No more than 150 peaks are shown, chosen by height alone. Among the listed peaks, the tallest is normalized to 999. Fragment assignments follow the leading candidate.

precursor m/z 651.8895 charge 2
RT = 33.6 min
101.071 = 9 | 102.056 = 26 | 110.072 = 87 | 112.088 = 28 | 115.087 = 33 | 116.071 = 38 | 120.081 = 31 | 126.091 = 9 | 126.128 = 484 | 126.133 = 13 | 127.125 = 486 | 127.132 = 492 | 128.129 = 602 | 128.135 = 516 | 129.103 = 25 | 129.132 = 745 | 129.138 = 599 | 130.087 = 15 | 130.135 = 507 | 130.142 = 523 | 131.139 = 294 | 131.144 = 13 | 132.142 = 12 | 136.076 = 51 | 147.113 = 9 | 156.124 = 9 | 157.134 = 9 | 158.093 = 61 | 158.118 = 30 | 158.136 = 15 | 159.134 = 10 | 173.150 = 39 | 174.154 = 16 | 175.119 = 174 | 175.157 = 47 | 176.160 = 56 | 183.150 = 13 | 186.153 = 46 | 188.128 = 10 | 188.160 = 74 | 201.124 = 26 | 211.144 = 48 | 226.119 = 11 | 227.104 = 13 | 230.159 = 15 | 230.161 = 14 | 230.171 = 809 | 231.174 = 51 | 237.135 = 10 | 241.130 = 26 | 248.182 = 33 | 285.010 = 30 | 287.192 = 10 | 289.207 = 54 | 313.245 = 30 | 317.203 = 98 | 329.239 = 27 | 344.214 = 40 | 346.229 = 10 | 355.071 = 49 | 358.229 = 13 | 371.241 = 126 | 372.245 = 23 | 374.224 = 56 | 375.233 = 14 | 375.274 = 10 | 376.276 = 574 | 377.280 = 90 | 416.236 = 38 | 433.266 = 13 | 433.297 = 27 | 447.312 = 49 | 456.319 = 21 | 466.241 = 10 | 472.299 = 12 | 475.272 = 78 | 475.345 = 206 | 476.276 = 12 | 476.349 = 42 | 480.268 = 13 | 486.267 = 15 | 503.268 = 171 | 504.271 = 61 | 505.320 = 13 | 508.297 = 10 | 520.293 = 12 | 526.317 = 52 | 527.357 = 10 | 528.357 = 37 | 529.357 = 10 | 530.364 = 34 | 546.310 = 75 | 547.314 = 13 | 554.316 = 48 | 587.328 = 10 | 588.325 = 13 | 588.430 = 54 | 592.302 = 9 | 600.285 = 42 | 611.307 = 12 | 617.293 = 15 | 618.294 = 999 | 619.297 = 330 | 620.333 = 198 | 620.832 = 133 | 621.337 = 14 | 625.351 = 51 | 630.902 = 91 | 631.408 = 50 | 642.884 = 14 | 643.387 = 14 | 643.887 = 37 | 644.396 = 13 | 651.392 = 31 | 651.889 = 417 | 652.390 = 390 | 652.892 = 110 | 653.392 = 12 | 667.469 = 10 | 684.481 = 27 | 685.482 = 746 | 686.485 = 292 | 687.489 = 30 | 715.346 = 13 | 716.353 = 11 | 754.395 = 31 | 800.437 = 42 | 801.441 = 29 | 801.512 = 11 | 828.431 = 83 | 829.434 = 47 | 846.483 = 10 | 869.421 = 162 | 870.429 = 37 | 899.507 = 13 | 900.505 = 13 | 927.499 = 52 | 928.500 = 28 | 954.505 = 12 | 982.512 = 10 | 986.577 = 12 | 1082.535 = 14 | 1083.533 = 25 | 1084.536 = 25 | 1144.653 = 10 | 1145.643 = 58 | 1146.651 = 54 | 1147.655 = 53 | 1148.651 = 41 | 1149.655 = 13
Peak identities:
* 376.276 = y1
* 475.345 = y2
* 588.430 = y3
* 685.482 = y4
* 986.577 = y7
* 317.203 = b1
* 374.224 = b2
* 503.268 = b3
* 618.294 = b4
* 715.346 = b5
* 828.431 = b6
* 927.499 = b7
* 667.469 = y4-H2O
* 600.285 = b4-H2O
* 289.207 = a1
* 346.229 = a2
* 475.272 = a3
* 800.437 = a6
* 899.507 = a7
* 642.884 = precursor-H2O++
* 651.889 = precursor++
* 183.150 = PL-CO internal
* 211.144 = PL internal
* 102.056 = Imm-E
* 230.171 = intact tag
* 126.128 = reporter
* 126.133 = reporter
* 127.125 = reporter
* 127.132 = reporter
* 128.129 = reporter
* 128.135 = reporter
* 129.132 = reporter
* 129.138 = reporter
* 130.135 = reporter
* 130.142 = reporter
* 131.139 = reporter
* 131.144 = reporter
* 132.142 = reporter 13C
* 231.174 = intact tag 13C
* 377.280 = y1 13C
* 476.276 = a3 13C
* 476.349 = y2 13C
* 504.271 = b3 13C
* 619.297 = b4 13C
* 643.387 = precursor-H2O++ 13C
* 652.390 = precursor++ 13C
* 652.892 = precursor++ 13C2
* 653.392 = precursor++ 13C3
* 686.485 = y4 13C
* 687.489 = y4 13C2
* 716.353 = b5 13C
* 801.441 = a6 13C
* 829.434 = b6 13C
* 900.505 = a7 13C
* 928.500 = b7 13C
First choice: (tmt)-SGEDPLVK(tmt) 0.99
Molecular formula: C52[13C]8H101N11[15N]2O18 | Mass error: +3.7 ppm | Share of listed intensity explained: 78% | Backbone bonds with an ion: 7 of 7

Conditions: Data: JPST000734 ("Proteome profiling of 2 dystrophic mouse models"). This one is from Mus musculus. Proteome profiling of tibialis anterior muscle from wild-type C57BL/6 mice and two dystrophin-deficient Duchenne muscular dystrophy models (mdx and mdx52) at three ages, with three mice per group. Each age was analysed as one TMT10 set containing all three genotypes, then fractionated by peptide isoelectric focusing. Recorded for this sample: strain: C57BL/6 background; material: tibialis anterior muscle; health: mixed: healthy and Duchenne muscular dystrophy models; multiplexed genotypes: wild type, mdx, mdx52 (3 mice each); fraction: IEF fraction 37. The proteins had been digested by trypsin. Precursors were fragmented using HCD; instrument: Q Exactive.